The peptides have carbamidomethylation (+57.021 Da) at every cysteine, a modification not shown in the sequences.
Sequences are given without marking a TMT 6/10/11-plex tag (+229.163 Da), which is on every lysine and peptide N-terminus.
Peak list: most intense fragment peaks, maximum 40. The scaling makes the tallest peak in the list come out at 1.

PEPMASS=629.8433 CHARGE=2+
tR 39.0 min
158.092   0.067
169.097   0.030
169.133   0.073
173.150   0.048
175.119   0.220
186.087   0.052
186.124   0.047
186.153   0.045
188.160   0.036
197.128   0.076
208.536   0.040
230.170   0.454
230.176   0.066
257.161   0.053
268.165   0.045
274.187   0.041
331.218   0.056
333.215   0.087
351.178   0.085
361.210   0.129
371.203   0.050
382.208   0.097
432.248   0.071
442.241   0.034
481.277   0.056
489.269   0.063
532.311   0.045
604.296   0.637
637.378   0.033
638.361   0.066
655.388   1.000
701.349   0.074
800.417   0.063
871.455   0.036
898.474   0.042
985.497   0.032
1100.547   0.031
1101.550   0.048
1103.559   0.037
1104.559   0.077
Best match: MAGDPVANVR [very strong]
Theoretical neutral mass: 1257.6702 Da | Error: +1.4 ppm | Matched intensity: 83% | Cleavages seen: 9 of 9 | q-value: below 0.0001 | Protein: Serine/threonine-protein phosphatase 2A 65 kDa regulatory subunit A alpha isoform (PPP2R1A, P30153) | Position in protein: 528-537 | Species: Homo sapiens
Ions assigned: 158.092 [y1-NH3]; 169.133 [internal PV-CO]; 175.119 [y1]; 186.087 [internal AN]; 197.128 [internal PV]; 230.170 [tag ion]; 257.161 [y2-NH3]; 268.165 [internal PVA]; 274.187 [y2]; 333.215 [a1]; 361.210 [b1]; 371.203 [y3-NH3]; 382.208 [internal PVAN]; 432.248 [b2]; 442.241 [y4-NH3]; 481.277 [internal PVANV]; 489.269 [b3]; 604.296 [b4]; 638.361 [y6-NH3]; 655.388 [y6]; 701.349 [b5]; 800.417 [b6]; 871.455 [b7]; 898.474 [y9]; 985.497 [b8]

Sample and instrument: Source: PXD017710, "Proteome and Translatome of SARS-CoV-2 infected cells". The sample comes from Homo sapiens. The sample: run type: fraction series; material: cells; fraction: 3. Proteins were proteolysed with trypsin. Recorded with HCD fragmentation (instrument: Q Exactive HF).